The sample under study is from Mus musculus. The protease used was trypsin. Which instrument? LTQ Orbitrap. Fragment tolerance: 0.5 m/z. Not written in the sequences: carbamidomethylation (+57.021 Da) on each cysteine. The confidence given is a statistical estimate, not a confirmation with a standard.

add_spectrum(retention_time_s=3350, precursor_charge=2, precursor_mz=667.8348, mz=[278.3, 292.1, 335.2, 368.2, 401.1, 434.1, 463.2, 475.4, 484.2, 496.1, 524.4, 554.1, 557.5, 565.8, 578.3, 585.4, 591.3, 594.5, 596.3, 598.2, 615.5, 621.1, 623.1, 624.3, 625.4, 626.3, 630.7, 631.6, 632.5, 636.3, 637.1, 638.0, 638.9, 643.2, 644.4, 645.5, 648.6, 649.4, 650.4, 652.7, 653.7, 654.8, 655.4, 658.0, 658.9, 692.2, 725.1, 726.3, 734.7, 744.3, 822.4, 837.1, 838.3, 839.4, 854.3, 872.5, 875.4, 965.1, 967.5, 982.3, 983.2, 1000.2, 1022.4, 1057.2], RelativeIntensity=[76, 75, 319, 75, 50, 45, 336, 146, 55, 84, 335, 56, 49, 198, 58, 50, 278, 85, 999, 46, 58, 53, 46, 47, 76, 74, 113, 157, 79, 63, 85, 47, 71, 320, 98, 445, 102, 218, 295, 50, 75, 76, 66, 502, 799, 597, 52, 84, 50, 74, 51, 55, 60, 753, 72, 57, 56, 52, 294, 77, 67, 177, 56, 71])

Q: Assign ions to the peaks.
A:
- 278.3: y2 +PR(+6)
- 335.2: y3 +G
- 463.2: y4 +Q
- 591.3: y5 +Q
- 692.2: y6 +T
- 839.4: y7 +F
- 967.5: y8 +Q
- 484.2: y8 2+
- 565.8: y9 2+ +Y
- 594.5: y10 2+ +G
- 368.2: b3 +FGY
- 496.1: b4 +Q
- 643.2: b5 +F
- 744.3: b6 +T
- 872.5: b7 +Q
- 1000.2: b8 +Q
- 822.4: y7-NH3
- 475.4: y8-H2O 2+
- 726.3: b6-H2O
- 854.3: b7-H2O
- 982.3: b8-H2O
- 658.9: parent-H2O 2+

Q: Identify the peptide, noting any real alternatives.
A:
1. FGYQFTQQGPR(+6) [99%]

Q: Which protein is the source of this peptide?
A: Tropomodulin-3 (Tmod3, Q9JHJ0), residues 318 to 328.

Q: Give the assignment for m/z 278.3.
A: The peak at m/z 278.3 is y2: the last 2 residues (PR), charge 1+.

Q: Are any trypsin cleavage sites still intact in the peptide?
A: Missed sites: 0.